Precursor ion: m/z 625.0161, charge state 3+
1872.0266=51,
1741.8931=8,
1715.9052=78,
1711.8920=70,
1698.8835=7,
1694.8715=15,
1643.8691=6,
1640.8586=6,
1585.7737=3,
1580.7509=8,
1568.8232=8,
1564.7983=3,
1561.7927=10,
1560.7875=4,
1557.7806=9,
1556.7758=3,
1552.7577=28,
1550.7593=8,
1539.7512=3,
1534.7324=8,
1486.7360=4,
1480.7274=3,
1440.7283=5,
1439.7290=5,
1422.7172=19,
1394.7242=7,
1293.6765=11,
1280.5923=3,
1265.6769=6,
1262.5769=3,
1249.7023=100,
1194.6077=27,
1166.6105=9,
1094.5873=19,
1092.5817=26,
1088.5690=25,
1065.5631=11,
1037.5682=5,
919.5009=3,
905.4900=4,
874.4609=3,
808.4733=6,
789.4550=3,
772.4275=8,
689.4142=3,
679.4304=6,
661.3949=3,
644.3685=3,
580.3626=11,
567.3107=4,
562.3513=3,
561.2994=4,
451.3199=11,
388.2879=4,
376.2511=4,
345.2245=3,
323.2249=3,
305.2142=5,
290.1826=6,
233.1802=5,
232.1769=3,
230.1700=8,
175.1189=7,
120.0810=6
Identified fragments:
ion	m/z
b7+	1194.6077
b9+	1422.7172
b6+	1065.5631
y1+	451.3199
y2+	580.3626
b8+	1293.6765
a7+	1166.6105
b4-NH3+	772.4275
a9+	1394.7242
y3+	679.4304
imm. F	120.0810
a8+	1265.6769
y4+	808.4733
cleaved tag	305.2142
a6+	1037.5682
b1+	376.2511
b3-NH3+	644.3685
b3+	661.3949
y2-H2O+	562.3513
b5-NH3+	919.5009
b4+	789.4550
Likeliest peptide: [TMTpro]-AREQFEEVEK[TMTpro] (firm)
PTMs: a TMTpro tag on the N-terminus and a TMTpro tag on K10
Monoisotopic mass: 1872.0238 Da
Intensity explained: 22%
Cleavages seen: 7 of 9
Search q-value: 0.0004
Source protein: Glucosidase 2 subunit beta (PRKCSH, A0A9F2MX64)
Organism: Python bivittatus
Observed mass: 1872.026 Da

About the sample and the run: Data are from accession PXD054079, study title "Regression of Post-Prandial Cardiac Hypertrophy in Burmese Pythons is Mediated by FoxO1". Sample origin: Python bivittatus. Recorded for this sample: material: heart ventricle tissue; mixed: pooled feeding timepoints (TMT multiplex). Digestion enzyme: trypsin. The instrument used was Q Exactive HF-X. Charge deconvolution was applied to those fragments whose charge was readable.